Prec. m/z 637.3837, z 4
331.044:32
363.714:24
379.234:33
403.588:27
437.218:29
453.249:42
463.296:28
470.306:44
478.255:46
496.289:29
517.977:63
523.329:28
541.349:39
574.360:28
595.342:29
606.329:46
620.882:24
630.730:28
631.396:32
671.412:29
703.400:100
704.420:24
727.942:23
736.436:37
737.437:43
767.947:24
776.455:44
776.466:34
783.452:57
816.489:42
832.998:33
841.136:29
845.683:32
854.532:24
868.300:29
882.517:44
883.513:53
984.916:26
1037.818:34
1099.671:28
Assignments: y4 (478.255); y6 +PK (703.400); y7 +L (816.489); y10 +AVL (1099.671); y13 2+ +NIQ (727.942); y14 2+ +P (776.455); y14 3+ (517.977); y15 2+ +L (832.998); b4 (470.306); b5 +A (541.349); b7 2+ +QG (363.714); b8 +G (783.452); b9 +V (882.517); y14-NH3 2+ (767.947); b5-H2O (523.329); b12-NH3 2+ (595.342); internal PNIQ (453.249)
Best candidate: RVTIAQGGVLPNIQAVLLPKKTET, strong
Calculated monoisotopic mass: 2545.4956 Da | Matched intensity: 49% | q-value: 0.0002 | Stretches of unproven order: R1-I4, Q6-G7, N12-Q14, A15-L17, P19-K20, K21-T24

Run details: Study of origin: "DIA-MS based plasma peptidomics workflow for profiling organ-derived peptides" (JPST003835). This sample is of Mus musculus origin. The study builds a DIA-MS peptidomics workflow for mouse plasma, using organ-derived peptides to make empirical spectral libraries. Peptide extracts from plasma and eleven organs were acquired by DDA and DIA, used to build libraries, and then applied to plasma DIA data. The sample: material: cerebellum; extract: endogenous peptide extract. A protease was not used on the sample before the peptides were measured. The mass spectrometer used for acquisition was timsTOF HT.